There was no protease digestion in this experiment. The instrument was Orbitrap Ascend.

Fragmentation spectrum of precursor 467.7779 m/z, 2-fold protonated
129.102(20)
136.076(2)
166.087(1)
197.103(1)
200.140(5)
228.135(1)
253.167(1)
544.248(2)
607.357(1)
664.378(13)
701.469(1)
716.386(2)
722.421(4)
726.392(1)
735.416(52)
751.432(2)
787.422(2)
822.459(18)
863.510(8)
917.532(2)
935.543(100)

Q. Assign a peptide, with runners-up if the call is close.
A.
#1 AKAGLRTAF (99%)

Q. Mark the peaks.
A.
mz,ion
735.416,y_7
664.378,y_6
863.510,y_8
200.140,b_2
253.167,b_3-H2O
166.087,y_1
607.357,y_5

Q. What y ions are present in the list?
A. y1, y5, y6, y7 and y8.

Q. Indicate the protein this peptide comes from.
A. Long-chain fatty acid transport protein 3 (SLC27A3, Q5K4L6), residues 188 to 196.

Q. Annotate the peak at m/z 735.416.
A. Peak m/z 735.416 -> y_7: the last 7 residues (AGLRTAF), charge 1+.